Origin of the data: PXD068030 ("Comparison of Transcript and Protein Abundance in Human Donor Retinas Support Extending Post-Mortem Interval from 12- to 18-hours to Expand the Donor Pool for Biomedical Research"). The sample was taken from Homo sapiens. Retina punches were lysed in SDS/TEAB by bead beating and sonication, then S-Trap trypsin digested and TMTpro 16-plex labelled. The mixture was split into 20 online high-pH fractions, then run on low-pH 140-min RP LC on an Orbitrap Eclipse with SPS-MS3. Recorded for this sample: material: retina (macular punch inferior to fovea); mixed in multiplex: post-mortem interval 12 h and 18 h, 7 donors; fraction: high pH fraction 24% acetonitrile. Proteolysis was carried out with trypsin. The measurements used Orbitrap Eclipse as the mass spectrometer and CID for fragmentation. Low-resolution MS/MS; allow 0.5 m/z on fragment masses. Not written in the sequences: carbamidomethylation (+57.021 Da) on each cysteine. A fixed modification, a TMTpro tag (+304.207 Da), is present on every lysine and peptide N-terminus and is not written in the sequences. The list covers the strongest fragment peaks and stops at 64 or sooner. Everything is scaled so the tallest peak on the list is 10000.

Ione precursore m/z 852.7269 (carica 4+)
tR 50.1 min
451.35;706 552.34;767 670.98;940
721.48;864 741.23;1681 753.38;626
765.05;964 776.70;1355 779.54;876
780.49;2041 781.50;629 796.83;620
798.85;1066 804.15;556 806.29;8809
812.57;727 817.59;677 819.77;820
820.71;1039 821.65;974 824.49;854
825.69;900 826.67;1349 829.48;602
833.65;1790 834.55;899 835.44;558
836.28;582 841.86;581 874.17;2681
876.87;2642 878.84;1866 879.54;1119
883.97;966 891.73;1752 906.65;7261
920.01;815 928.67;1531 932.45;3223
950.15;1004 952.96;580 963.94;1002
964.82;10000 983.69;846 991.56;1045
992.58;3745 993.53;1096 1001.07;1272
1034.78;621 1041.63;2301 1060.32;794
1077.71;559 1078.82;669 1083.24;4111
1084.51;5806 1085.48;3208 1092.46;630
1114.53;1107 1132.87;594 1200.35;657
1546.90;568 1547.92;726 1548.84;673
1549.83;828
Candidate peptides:
#1 ESKEEETSIDVAGKPN(+0.98)EVTK, fairly confident, 95%
PTMs: deamidation on N16 | Elemental formula: C123[13C]28H251N27[15N]8O51 | Precursor error: -1.2 ppm | Bonds covered: 11 of 19 | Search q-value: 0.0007 | Species: Homo sapiens | Measured neutral mass: 3406.878 Da | Order not shown by the fragments: E1-E6, G13-K14, P15-N16, E17-V18
Ions assigned: y1 +K 451.35; y2 +T 552.34; y4 +EV 780.49; y6 +PN(+0.98) 992.58; y10++ 826.67; y11++ +D 883.97; y14++ +TSI 1034.78; b6++ 670.98; b7++ +T 721.48; b8++ +S 765.05; b10++ +ID 878.84; b11++ +V 928.67; b12++ +A 963.94; b14+++ +GK 806.29; b16+++ +PN(+0.98) 876.87; y10-H2O++ 817.59; b13-H2O++ 983.69; y4 isotope 781.50; y6 isotope 993.53